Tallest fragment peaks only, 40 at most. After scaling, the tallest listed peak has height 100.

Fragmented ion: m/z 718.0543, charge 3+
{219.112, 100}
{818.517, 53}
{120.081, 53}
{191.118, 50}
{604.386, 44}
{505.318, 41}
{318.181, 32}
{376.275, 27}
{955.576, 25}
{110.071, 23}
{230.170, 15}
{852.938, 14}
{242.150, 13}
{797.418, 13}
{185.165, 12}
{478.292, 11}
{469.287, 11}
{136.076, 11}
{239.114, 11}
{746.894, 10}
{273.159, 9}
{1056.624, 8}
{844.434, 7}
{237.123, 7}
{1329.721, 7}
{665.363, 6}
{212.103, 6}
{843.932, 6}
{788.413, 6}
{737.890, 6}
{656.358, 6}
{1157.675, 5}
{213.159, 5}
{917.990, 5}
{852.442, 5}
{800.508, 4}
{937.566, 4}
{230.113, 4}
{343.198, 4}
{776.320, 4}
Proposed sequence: FAVLQTYGDTTHTLVEK[TMT6plex]
Confidence: 0.99
Mods: a TMT 6/10/11-plex tag on K17
Chemical formula: C95[13C]4H155N22[15N]O30
Theoretical neutral mass: 2151.1415 Da
Explained intensity: 95%
Species: Mus musculus
Order taken from the database: F1-A2, L4-Q5, G8-D9, T13-L14
Peak assignments: immonium H 110.071 | immonium F 120.081 | immonium Y 136.076 | int VL-CO 185.165 | a2 191.118 | int QT-H2O 212.103 | int VL 213.159 | b2 219.112 | int QT 230.113 | tag ion 230.170 | int TH 239.114 | int LQ 242.150 | b3 318.181 | int LQT 343.198 | y1 376.275 | y6-H2O²⁺ 469.287 | y6²⁺ 478.292 | y2 505.318 | y3 604.386 | y10-H2O²⁺ 656.358 | y10²⁺ 665.363 | y11-H2O²⁺ 737.890 | y11²⁺ 746.894 | y12-H2O²⁺ 788.413 | y12²⁺ 797.418 | y5-H2O 800.508 | y5 818.517 | y13-H2O²⁺ 852.442 | y13-NH3²⁺ 852.938 | y14²⁺ 917.990 | y6-H2O 937.566 | y6 955.576 | y7 1056.624 | y8 1157.675 | y10 1329.721

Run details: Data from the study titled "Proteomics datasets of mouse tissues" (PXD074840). The sample comes from Mus musculus. Sample details: strain: C57BL/6N; sex: male and female mixed in TMT set. The digest was prepared with trypsin. For these measurements the instrument was Orbitrap Exploris 240 and fragmentation was done by HCD.